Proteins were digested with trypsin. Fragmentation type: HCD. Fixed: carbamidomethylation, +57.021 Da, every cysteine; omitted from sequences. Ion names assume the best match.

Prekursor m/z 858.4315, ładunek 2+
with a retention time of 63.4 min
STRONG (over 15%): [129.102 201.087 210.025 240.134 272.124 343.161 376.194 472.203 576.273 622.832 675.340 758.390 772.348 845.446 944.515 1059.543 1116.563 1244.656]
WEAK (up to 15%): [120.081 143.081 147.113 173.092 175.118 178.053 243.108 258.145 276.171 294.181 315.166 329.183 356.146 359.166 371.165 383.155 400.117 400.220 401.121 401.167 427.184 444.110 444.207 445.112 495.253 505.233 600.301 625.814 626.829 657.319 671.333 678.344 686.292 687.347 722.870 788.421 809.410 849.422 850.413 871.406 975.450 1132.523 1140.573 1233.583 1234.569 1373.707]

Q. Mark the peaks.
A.
* 175.12 = y_1 +R
* 376.19 = y_3 +NS
* 505.23 = y_4 +E
* 576.27 = y_5 +A
* 675.34 = y_6 +V
* 788.42 = y_7 +L
* 845.45 = y_8 +G
* 944.52 = y_9 +V
* 1059.54 = y_10 +D
* 1116.56 = y_11 +G
* 1244.66 = y_12 +K
* 622.83 = y_12(2+)
* 1373.71 = y_13 +E
* 687.35 = y_13(2+)
* 722.87 = y_14(2+) +A
* 758.39 = y_15(2+) +A
* 201.09 = b_2 +AE
* 272.12 = b_3 +A
* 343.16 = b_4 +A
* 472.20 = b_5 +E
* 600.30 = b_6 +K
* 657.32 = b_7 +G
* 772.35 = b_8 +D
* 871.41 = b_9 +V
* 359.17 = y_3-17
* 678.34 = y_13-18(2+)
* 173.09 = a_2
* 315.17 = a_4
* 444.21 = a_5
* 849.42 = precursor-18(2+)
* 143.08 = internal AA
* 240.13 = internal EK-18
* 258.15 = internal EK
* 329.18 = internal AEK
* 400.22 = internal AAEK
* 401.17 = internal EAAE

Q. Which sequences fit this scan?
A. AEAAEKGDVGLVAENSR, probability 99%

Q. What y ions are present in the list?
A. y1, y3, y4, y5, y6, y7, y8, y9, y10, y11, y12, y13, y14 and y15.

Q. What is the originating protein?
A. DNA ligase 1 (LIG1, P18858), residues 371 to 387.

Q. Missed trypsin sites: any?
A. 1 skipped, after K6.

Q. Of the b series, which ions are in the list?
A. b2, b3, b4, b5, b6, b7, b8 and b9.